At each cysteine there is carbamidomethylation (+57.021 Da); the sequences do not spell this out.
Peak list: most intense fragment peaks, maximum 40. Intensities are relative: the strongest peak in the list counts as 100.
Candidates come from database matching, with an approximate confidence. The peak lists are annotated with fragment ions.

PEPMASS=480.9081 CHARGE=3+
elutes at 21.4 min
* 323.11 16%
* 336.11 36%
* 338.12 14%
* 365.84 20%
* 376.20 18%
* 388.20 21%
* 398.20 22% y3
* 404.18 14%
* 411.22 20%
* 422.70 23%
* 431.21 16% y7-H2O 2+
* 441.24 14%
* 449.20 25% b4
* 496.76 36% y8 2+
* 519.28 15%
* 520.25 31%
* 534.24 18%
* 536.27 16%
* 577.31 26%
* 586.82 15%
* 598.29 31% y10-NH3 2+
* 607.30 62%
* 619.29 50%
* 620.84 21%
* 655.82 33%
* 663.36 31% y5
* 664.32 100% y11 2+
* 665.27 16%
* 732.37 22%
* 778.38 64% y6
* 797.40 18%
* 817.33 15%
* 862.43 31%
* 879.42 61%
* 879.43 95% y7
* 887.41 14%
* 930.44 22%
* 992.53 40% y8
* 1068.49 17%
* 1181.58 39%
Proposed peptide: LDGYITDKHHLE
Certainty: firm, 99%
Other possibilities: none found
PTMs: none
Molecular formula: C64H97N17O21
Precursor mass error: -1.4 ppm
Matched intensity: 38%
Bond coverage: 6 of 11
Precursor neutral mass: 1439.702 Da
Stretches of unproven order: D2-Y4, K8-H9, H10-E12

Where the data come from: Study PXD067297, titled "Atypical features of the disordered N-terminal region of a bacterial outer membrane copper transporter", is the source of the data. The sample material stems from Caulobacter vibrioides NA1000. Recorded for this sample: strain: NA1000; medium: PYE. The protease used was trypsin. Spectra were acquired on timsTOF Pro.